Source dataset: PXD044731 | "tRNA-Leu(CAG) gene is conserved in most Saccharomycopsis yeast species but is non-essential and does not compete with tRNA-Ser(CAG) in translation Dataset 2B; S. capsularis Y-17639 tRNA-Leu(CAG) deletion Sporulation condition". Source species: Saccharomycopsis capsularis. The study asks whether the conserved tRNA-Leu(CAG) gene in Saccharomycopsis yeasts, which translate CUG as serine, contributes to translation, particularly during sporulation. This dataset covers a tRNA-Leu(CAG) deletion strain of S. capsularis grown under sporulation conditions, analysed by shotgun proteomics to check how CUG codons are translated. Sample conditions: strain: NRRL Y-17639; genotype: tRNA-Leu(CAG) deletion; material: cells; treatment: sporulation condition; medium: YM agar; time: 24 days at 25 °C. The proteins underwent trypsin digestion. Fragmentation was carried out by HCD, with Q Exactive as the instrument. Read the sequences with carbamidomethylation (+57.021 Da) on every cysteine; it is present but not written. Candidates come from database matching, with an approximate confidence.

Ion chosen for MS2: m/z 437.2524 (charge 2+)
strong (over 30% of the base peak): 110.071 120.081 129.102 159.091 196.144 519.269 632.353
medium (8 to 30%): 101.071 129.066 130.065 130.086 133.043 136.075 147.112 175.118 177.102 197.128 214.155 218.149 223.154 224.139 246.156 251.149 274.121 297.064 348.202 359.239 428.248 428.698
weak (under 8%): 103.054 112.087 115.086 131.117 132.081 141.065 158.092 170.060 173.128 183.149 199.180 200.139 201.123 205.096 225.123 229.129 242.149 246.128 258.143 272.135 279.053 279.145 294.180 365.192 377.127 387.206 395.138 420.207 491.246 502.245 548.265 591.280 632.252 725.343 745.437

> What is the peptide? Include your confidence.
QLLCLAR
Match confidence: firm, 99%
Other possibilities: none

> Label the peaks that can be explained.
175.118: y(1), 246.156: y(2), 359.239: y(3), 519.269: y(4), 632.353: y(5), 745.437: y(6), 242.149: b(2), 158.092: y(1)-NH3, 229.129: y(2)-NH3, 502.245: y(4)-NH3, 224.139: b(2)-H2O, 225.123: b(2)-NH3, 101.071: a(1), 214.155: a(2), 428.248: precursor-H2O 2+, 387.206: int(LLC), 112.087: imm(R-NH3), 133.043: imm(C(cam))

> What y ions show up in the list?
y1, y2, y3, y4, y5 and y6.

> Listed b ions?
b2.

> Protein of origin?
Uncharacterized protein (DASC09_003650, A0AAV5QDM3, Saccharomycopsis crataegensis), residues 1517 to 1523; it is shared, with other genes numbering 3.

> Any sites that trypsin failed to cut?
Zero.